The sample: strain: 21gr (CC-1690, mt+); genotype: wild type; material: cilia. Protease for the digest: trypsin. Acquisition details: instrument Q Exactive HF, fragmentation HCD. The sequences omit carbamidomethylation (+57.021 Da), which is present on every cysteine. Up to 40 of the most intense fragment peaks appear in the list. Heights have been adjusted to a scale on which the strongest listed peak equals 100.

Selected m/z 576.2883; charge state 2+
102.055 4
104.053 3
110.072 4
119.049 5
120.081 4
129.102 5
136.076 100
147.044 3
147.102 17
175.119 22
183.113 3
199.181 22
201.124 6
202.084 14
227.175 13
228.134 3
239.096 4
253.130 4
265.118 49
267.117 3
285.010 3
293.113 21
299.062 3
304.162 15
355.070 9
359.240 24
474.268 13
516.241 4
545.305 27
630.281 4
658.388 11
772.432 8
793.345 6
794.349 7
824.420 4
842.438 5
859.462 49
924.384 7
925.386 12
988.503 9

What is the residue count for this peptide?
It has 10 residues.

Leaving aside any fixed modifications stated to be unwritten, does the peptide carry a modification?
None.

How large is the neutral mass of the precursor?
Using (m/z − 1.00728) × 2, the mass is 1150.562 Da.

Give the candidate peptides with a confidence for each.
YESNLADALR (confidence 99%)

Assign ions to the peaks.
175.119 [y1], 359.240 [y3], 474.268 [y4], 545.305 [y5], 658.388 [y6], 772.432 [y7], 859.462 [y8], 988.503 [y9], 293.113 [b2], 842.438 [y8-17], 265.118 [a2], 202.084 [int. SN], 228.134 [int. NL], 102.055 [imm E], 136.076 [imm Y]

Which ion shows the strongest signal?
The peak at m/z 136.076 comes from imm Y, that is, the immonium ion of tyrosine.

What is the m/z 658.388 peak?
The signal at m/z 658.388 is annotated y6: the last 6 residues (LADALR), charge 1+.

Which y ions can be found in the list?
y1, y3, y4, y5, y6, y7, y8 and y9.

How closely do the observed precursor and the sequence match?
The m/z should be 576.2882 in theory, so the error is +0.2 ppm.